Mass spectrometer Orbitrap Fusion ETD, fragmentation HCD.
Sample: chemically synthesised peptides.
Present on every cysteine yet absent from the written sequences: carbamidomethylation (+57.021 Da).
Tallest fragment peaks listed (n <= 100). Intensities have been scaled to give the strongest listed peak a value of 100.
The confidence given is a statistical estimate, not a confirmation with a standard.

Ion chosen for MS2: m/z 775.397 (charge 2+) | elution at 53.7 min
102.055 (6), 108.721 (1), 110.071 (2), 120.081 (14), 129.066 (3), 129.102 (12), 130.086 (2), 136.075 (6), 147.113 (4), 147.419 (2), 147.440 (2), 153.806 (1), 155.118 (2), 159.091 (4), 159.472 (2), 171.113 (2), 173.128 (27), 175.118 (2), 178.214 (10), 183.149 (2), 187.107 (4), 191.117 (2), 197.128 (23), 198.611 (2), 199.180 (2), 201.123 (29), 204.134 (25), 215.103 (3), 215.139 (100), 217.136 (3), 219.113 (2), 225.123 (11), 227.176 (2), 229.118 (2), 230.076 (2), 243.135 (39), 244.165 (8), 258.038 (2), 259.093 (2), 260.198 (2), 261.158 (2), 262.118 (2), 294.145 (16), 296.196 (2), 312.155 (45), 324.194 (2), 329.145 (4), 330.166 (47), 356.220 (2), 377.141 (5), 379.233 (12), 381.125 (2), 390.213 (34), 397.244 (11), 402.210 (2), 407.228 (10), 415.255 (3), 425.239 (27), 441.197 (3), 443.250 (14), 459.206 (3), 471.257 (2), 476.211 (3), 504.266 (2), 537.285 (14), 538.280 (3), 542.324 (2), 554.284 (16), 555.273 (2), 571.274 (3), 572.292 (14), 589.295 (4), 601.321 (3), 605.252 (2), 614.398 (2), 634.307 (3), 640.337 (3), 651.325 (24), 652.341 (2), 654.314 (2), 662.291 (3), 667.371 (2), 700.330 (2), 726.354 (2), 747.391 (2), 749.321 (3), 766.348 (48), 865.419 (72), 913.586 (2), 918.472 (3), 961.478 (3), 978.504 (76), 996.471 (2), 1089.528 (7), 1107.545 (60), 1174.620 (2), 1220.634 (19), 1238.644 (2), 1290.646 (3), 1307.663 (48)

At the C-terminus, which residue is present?
Lysine (K)

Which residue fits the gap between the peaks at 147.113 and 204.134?
The interval measures 57.021 and matches glycine (G), residue mass 57.021.

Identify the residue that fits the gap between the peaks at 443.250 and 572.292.
A gap of 129.042 fits glutamate (E), residue mass 129.043.

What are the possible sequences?
* EISLEIVDNFWGK (prob. 99%)

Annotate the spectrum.
102.06: a1, 120.08: F immonium, 129.10: y1-18, 130.09: y1-17, 147.11: y1, 159.09: W immonium, 173.13: internal IS-28, 187.11: y2-17, 201.12: internal IS, 204.13: y2, 215.10: internal VD, 215.14: a2, 225.12: b2-18, 230.08: internal DN, 243.14: b2, 262.12: internal NF, 312.16: b3-18, 329.15: internal VDN, 330.17: b3, 356.22: internal LEI, 377.14: internal DNF, 390.21: y3, 415.26: a4, 425.24: b4-18, 443.25: b4, 476.21: internal VDNF, 537.29: y4, 538.28: y4 13C, 572.29: b5, 651.33: y5, 667.37: b6-18, 749.32: y6-17, 766.35: y6, 865.42: y7, 961.48: y8-17, 978.50: y8, 1089.53: y9-18, 1107.55: y9, 1220.63: y10, 1290.65: y11-17, 1307.66: y11

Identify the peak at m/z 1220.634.
Peak at m/z 1220.634, assigned y10: the last 10 residues (LEIVDNFWGK), charge 1+.

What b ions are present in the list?
b2, b3, b4 and b5.

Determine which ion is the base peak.
You are looking at a2 at m/z 215.139, which corresponds to the first 2 residues (EI), charge 1+, minus CO.